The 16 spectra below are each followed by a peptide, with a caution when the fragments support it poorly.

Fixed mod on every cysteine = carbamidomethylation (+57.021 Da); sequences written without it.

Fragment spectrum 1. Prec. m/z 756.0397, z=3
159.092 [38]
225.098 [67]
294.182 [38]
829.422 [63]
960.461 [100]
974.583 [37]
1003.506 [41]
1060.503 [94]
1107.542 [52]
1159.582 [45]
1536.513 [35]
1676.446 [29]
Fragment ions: 829.42: b7 | 960.46: b8 | 1003.51: y9 | 1060.50: y10 | 1107.54: b9 | 1159.58: y11
Interpretation: KLQECGIMFVGPNMEEGKAK (fairly confident, 90%)

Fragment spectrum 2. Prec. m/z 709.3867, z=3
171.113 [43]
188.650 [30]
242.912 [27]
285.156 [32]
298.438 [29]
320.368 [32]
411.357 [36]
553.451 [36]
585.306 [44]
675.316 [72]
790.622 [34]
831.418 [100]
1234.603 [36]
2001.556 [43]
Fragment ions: 171.11: b2 | 285.16: b3 | 585.31: b6 | 831.42: y8
Interpretation: VANKGDLKEGGLLGVEVEGNK (tentative, 60%)

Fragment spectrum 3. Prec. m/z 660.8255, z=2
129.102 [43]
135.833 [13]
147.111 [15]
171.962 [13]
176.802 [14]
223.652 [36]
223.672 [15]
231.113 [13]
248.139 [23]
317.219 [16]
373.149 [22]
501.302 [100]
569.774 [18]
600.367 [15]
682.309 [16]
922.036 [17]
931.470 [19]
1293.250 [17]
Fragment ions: 129.10: y1-H2O | 147.11: y1 | 248.14: a2 | 317.22: y3 | 373.15: b3-NH3 | 501.30: y5 | 600.37: y6 | 931.47: y9
Interpretation: QFNSEDVPSGIK (fairly confident, 90%)

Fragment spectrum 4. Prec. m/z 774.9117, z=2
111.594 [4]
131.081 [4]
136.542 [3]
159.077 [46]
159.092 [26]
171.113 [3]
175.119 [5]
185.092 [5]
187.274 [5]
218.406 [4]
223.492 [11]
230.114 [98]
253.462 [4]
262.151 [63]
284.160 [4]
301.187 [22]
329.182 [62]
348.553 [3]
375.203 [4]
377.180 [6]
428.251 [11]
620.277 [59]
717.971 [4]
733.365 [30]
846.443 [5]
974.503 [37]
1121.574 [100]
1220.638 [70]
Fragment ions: 131.08: a2 | 159.08: b2 | 159.09: imm W | 171.11: internal-AV | 175.12: y1 | 230.11: b3 | 262.15: y2 | 301.19: a4 | 329.18: b4 | 375.20: internal-VFQ | 377.18: y3 | 428.25: b5 | 620.28: y5 | 733.37: y6 | 846.44: y7 | 974.50: y8 | 1121.57: y9 | 1220.64: y10
Interpretation: SAAVVFQILGWDSR (confident, 99%)

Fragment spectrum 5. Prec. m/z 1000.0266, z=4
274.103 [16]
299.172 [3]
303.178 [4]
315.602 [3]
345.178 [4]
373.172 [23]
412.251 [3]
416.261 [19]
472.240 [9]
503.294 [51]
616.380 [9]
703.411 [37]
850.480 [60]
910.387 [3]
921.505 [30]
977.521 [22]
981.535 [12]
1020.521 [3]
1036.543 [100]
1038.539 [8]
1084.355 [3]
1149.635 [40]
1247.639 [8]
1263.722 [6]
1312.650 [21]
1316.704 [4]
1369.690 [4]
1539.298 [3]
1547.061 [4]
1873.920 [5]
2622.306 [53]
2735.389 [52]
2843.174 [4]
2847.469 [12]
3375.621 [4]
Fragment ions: 274.10: b3 | 303.18: y2 | 345.18: a4 | 373.17: b4 | 416.26: y3 | 472.24: b5 | 503.29: y4 | 616.38: y5 | 703.41: y6 | 850.48: y7 | 921.51: y8 | 977.52: b9 | 1036.54: y9 | 1149.64: y10 | 1247.64: y21-NH3^2+ | 1316.70: b12 | 2622.31: b23 | 2735.39: b24
Interpretation: SDAVVYTKIPIEIGVYRQSEDEELLIDAFSLSLQR (fairly confident, 90%)

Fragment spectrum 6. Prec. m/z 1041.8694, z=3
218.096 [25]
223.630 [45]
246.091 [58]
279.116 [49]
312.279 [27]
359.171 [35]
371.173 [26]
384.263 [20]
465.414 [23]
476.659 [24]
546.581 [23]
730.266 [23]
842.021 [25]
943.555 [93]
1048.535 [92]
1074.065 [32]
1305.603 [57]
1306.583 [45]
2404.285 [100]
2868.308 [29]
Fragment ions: 279.12: b2 | 371.17: internal-PSW | 943.56: y8 | 2404.29: y21
Interpretation: MFAPSWPLVPNSPHLYDLDPLKSTLER (tentative, 60%)

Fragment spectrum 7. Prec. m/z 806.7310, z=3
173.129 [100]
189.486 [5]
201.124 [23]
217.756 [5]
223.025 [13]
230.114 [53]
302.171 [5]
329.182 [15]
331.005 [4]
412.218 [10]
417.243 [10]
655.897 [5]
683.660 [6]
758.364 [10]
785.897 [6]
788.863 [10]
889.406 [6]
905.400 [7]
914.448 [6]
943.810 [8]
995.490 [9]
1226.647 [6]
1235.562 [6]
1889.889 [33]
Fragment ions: 173.13: a2 | 201.12: b2 | 230.11: internal-TQ | 302.17: b3 | 329.18: internal-VTQ | 412.22: b4-H2O | 417.24: y3 | 758.36: y6 | 788.86: y13^2+ | 905.40: y7 | 1235.56: y10 | 1889.89: y16
Interpretation: TVTQVLAENNIKSDM[Oxidation]PEDLER (fairly confident, 90%)

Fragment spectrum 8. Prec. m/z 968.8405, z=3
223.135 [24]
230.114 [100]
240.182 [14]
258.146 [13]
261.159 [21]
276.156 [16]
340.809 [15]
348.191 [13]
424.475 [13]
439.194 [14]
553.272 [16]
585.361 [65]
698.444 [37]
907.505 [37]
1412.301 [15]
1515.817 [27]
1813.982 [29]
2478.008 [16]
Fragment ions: 230.11: b2 | 258.15: y2-H2O | 261.16: internal-IF | 276.16: y2 | 348.19: internal-SIF | 585.36: y5 | 698.44: y6 | 1515.82: y13
Interpretation: TQTGSIFIEDPSLAFDYAHILPLVEK (tentative, 60%)

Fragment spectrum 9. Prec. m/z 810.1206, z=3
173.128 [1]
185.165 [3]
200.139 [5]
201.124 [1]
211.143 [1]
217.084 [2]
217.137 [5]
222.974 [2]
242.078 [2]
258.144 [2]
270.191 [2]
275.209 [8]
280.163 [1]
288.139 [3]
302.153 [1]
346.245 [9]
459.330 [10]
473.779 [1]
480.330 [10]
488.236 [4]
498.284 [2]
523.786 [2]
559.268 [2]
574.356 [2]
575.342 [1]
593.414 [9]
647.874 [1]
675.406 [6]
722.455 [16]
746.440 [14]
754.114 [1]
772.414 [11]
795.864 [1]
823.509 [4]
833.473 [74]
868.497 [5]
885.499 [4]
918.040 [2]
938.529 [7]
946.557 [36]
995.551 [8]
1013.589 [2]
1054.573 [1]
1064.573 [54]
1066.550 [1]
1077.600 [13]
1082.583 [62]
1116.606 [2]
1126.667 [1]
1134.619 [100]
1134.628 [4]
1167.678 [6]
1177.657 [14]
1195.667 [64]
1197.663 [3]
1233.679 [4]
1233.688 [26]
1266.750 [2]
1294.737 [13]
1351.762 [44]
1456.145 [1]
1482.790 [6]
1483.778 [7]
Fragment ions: 173.13: internal-SL-CO | 200.14: internal-AK | 201.12: internal-SL | 211.14: internal-LP | 217.08: internal-TD | 258.14: internal-GSL | 270.19: b2 | 275.21: y2 | 288.14: internal-VGM | 302.15: internal-GMI | 346.25: y3 | 459.33: y4 | 473.78: y9^2+ | 480.33: b4 | 498.28: b9^2+ | 574.36: y5 | 593.41: b5 | 647.87: b12^2+ | 675.41: y6 | 722.46: b6 | 746.44: y7 | 823.51: b7 | 833.47: y8 | 938.53: b8 | 946.56: y9 | 995.55: b9 | 1064.57: b10-H2O | 1077.60: y10 | 1082.58: b10 | 1116.61: y11-H2O | 1134.62: y11 | 1167.68: a11 | 1177.66: b11-H2O | 1195.67: b11 | 1233.69: y12 | 1266.75: a12 | 1294.74: b12 | 1351.76: b13 | 1482.79: b14
Interpretation: RLPILETDGSLVGMISATDIAKK (confident, 99%)

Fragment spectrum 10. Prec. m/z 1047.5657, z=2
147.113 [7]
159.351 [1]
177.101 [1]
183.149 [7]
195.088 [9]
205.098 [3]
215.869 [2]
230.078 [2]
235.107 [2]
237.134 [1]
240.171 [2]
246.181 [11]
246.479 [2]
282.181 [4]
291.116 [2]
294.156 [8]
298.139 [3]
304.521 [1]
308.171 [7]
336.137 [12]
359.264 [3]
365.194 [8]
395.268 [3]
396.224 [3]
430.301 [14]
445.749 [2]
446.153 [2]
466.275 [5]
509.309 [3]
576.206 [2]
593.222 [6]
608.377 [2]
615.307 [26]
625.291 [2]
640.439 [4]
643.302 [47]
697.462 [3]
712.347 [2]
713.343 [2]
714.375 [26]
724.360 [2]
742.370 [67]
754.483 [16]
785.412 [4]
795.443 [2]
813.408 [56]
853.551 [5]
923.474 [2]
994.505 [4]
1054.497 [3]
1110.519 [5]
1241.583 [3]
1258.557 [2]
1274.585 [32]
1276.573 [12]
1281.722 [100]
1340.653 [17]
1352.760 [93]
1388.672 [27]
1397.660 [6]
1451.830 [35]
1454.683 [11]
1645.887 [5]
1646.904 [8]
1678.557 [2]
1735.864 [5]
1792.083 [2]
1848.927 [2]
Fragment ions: 147.11: y1 | 177.10: a2 | 195.09: internal-GH | 205.10: b2 | 237.13: internal-HV | 246.18: y2 | 282.18: internal-PIA | 294.16: internal-GHV | 298.14: internal-APE | 308.17: internal-IGH | 336.14: b3 | 359.26: y3 | 365.19: internal-GHVA | 395.27: internal-PIAL | 430.30: y4 | 615.31: a6 | 625.29: b6-H2O | 640.44: y6 | 643.30: b6 | 697.46: y7 | 714.38: a7 | 724.36: b7-H2O | 742.37: b7 | 754.48: y8 | 785.41: a8 | 813.41: b8 | 853.55: y9 | 1241.58: b12 | 1281.72: y13 | 1340.65: b13 | 1352.76: y14 | 1397.66: b14 | 1451.83: y15 | 1454.68: b15 | 1735.86: b18
Interpretation: GFMIGHVAPEAMVGGPIALVK (confident, 99%)

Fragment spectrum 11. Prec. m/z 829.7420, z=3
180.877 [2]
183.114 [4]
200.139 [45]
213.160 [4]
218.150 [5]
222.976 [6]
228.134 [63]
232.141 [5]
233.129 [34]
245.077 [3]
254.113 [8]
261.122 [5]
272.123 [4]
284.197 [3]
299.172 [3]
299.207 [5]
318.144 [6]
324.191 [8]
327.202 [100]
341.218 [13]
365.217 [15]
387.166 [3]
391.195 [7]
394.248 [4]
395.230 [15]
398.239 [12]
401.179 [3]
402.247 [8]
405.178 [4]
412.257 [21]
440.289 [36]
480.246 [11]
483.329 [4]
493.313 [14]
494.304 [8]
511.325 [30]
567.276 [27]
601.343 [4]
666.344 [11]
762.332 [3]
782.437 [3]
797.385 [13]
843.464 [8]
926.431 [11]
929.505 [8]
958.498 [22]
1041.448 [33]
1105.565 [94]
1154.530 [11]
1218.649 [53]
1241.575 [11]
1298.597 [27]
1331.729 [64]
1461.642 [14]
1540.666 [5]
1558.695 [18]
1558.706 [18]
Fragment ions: 183.11: y3^2+ | 200.14: a2 | 213.16: internal-VI | 218.15: y2 | 228.13: b2 | 233.13: internal-PY-CO | 245.08: internal-DE | 254.11: internal-PSS-H2O | 261.12: internal-PY | 272.12: internal-PSS | 284.20: internal-VIA | 318.14: internal-PYG | 324.19: b3-NH3 | 341.22: b3 | 365.22: y3 | 394.25: b4-H2O | 395.23: b4-NH3 | 405.18: internal-PYGS | 412.26: b4 | 480.25: y4 | 483.33: a5 | 493.31: b5-H2O | 494.30: b5-NH3 | 511.33: b5 | 567.28: y5 | 666.34: y6 | 782.44: b8 | 797.39: y7 | 926.43: y8 | 929.51: b9 | 1041.45: y9 | 1154.53: y10 | 1241.58: y11 | 1298.60: y12 | 1461.64: y13 | 1558.71: y14
Interpretation: QVIAVPSSFPYGSLDEMVSDFAK (confident, 99%)

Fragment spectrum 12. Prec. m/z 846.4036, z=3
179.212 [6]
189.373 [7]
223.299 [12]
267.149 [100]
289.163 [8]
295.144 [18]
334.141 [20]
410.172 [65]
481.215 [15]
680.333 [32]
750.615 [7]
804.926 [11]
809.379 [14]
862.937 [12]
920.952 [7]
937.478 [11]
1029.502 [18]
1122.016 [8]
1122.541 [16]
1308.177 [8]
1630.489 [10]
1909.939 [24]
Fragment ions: 267.15: a2 | 289.16: y2 | 295.14: b2 | 334.14: internal-FDA | 410.17: b3 | 481.22: b4 | 680.33: y5 | 804.93: y13^2+ | 809.38: y6 | 937.48: y7 | 1122.02: y18^2+ | 1909.94: y15
Interpretation: FFDAFWDDKLDSLKEYVENR (fairly confident, 90%)

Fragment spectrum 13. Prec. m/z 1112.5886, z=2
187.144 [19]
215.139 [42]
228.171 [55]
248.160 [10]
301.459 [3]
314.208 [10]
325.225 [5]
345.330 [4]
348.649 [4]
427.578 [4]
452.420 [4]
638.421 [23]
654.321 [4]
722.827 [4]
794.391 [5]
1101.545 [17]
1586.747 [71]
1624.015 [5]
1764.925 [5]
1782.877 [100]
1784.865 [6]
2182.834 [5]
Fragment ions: 187.14: a2 | 215.14: b2 | 228.17: internal-VK | 248.16: y2 | 314.21: b3 | 325.23: internal-VKP | 638.42: b6 | 1101.55: y11 | 1586.75: y16 | 1782.88: y18
Interpretation: TIVKPVPESTAPGEVAEAAETK (fairly confident, 90%)

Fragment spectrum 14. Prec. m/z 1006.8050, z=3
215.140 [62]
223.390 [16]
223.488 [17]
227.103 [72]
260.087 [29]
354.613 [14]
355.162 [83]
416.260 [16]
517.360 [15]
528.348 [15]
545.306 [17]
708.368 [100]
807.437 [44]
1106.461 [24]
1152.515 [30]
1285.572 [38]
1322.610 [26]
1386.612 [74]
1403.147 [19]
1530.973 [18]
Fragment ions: 215.14: b2 | 227.10: internal-PE | 355.16: internal-PEQ | 416.26: y3 | 545.31: y4 | 708.37: y5 | 807.44: y6 | 1285.57: y10 | 1322.61: y11-CH4SO | 1386.61: y11
Interpretation: LTPEQFSECLDKAITGCNM[Oxidation]VYEIQR (fairly confident, 90%)

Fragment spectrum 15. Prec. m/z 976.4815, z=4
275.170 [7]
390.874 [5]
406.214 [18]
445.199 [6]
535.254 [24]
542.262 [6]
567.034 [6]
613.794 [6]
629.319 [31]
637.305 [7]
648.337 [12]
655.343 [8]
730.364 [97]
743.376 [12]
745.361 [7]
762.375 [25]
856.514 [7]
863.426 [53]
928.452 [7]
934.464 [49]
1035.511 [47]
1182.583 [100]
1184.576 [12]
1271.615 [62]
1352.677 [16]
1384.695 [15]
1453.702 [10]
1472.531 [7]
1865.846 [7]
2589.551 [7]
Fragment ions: 275.17: y2 | 406.21: y3 | 535.25: y4 | 629.32: b6 | 648.34: y5 | 730.36: b7 | 743.38: b15^2+ | 745.36: y6-NH3 | 762.38: y6 | 863.43: y7 | 928.45: b9 | 934.46: y8 | 1035.51: y9 | 1182.58: y10 | 1271.62: b13 | 1352.68: y12 | 1384.70: b14
Interpretation: ARGSAWTPTTGNAITMTFIETGANTGIFTATNIEMQK (fairly confident, 90%)

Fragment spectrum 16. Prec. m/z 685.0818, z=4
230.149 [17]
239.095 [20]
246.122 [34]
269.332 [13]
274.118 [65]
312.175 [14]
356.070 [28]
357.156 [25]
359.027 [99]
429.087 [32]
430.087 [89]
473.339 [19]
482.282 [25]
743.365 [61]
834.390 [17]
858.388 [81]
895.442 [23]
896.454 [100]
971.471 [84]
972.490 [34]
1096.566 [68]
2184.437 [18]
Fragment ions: 312.18: y2 | 482.28: y4 | 743.37: y6 | 834.39: b13^2+ | 858.39: y7 | 971.47: y8
Interpretation: VTKEDFQFEKYDHVLDCTGLHR (fairly confident, 90%)

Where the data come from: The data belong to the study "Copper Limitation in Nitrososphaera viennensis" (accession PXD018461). Species: Nitrososphaera viennensis EN76. Enzyme used for proteolysis: trypsin. Instrument of acquisition: Q Exactive Plus. Multiply charged fragments may be listed at their singly charged m/z, since the data were charge-deconvoluted.